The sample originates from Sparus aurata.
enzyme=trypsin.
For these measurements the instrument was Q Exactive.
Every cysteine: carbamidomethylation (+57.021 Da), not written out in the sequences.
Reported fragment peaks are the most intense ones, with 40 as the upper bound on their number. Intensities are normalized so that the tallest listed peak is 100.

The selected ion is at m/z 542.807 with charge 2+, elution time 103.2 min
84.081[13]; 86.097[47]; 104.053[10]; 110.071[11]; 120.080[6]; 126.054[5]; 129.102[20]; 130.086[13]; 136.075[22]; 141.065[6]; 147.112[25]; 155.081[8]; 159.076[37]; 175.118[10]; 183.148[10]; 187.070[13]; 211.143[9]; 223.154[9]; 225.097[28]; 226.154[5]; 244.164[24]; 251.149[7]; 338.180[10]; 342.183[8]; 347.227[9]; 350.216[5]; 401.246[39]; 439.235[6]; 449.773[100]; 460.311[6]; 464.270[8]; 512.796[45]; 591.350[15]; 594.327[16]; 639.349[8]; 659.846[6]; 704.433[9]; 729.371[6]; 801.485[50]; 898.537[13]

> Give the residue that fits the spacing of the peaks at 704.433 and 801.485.
Taking the difference yields 97.052, in agreement with proline (P), residue mass 97.053.

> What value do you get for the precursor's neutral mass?
Taking the proton mass 1.00728 off the m/z and then multiplying by 2 gives 1083.599 Da.

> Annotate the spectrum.
147.112 (y1) | 347.227 (y3) | 460.311 (y4) | 591.350 (y5) | 704.433 (y6) | 801.485 (y7) | 401.246 (y7(2+)) | 898.537 (y8) | 449.773 (y8(2+)) | 187.070 (b2) | 129.102 (y1-H2O) | 130.086 (y1-NH3) | 159.076 (a2) | 183.148 (int(PI-CO)) | 211.143 (int(PI)) | 342.183 (int(PIM)) | 439.235 (int(PPIM)) | 639.349 (int(PPIMIS)) | 84.081 (imm K-NH3) | 86.097 (imm L/I) | 104.053 (imm M)

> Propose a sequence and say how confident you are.
DAPPIMISLK
Reliability: high, 99%
Could also be: -

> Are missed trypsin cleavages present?
No, none.

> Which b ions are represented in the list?
b2.

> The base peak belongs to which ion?
The peak at m/z 449.773 comes from y8(2+), that is, the last 8 residues (PPIMISLK), charge 2+.